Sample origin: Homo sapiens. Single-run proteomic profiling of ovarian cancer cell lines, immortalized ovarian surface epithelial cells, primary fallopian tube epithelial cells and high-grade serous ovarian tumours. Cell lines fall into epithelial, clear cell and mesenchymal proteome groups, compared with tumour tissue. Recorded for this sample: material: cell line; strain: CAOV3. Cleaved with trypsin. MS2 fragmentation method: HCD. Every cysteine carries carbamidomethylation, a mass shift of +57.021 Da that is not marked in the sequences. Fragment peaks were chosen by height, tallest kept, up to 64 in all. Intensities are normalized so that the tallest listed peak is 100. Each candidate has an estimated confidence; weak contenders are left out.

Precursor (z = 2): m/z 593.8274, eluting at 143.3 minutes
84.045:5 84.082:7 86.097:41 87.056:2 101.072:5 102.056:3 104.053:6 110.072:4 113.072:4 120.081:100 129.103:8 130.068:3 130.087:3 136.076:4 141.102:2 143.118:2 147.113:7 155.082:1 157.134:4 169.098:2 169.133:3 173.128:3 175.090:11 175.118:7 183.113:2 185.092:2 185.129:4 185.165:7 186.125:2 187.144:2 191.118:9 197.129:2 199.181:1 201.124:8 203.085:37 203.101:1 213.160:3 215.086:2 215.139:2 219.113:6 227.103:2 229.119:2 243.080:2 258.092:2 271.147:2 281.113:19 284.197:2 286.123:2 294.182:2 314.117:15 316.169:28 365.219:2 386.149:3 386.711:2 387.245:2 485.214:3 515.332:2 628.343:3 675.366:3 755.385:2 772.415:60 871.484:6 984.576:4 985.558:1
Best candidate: MALVPCQVLR
Estimated confidence: 99%
Modified residues: only the fixed ones
Calculated monoisotopic mass: 1185.6362 Da
Precursor error: +3.4 ppm
Explained intensity: 50%
Bonds covered: 6 of 9
Protein's organism: Homo sapiens
Neutral mass: 1185.640 Da
Residues the ladder does not order: M1-A2, Q7-L9
Labelled peaks: 84.05 [imm. Q-NH3]; 86.10 [imm. L/I]; 101.07 [imm. Q]; 104.05 [imm. M]; 157.13 [internal-AL-CO]; 169.13 [internal-VP-CO]; 175.09 [a2]; 175.12 [y1]; 185.13 [internal-AL]; 185.17 [internal-LV-CO]; 197.13 [internal-VP]; 203.09 [b2]; 213.16 [internal-LV]; 258.09 [internal-PC]; 284.20 [internal-ALV]; 316.17 [b3]; 386.15 [internal-PCQ]; 386.71 [y6²⁺]; 515.33 [y4]; 675.37 [y5]; 755.39 [y6-NH3]; 772.42 [y6]; 871.48 [y7]; 984.58 [y8]